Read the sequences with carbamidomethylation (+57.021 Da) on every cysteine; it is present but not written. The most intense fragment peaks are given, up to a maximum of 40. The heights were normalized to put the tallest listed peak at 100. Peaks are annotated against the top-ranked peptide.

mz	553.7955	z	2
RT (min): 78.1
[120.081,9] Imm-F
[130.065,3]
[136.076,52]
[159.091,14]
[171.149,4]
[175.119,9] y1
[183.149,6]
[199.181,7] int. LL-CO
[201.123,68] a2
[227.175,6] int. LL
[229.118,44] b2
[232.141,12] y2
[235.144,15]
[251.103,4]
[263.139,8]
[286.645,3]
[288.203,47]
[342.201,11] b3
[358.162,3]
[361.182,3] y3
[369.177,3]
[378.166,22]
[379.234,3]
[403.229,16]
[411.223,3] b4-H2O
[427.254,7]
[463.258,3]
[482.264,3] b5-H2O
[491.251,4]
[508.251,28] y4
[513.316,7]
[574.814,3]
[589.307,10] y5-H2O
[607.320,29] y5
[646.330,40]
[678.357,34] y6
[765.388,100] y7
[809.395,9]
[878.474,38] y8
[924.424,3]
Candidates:
#1 DLLSAVFEGR | 99%
PTMs: none | Molecular formula: C49H79N13O16 | Calculated mass: 1105.5768 Da | Error: -0.3 ppm | Intensity explained: 60% | Backbone bonds with an ion: 8 of 9 | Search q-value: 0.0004 | Neutral mass: 1105.576 Da

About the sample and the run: Protein cleavage by trypsin. Note that the data were acquired on Q Exactive with HCD fragmentation.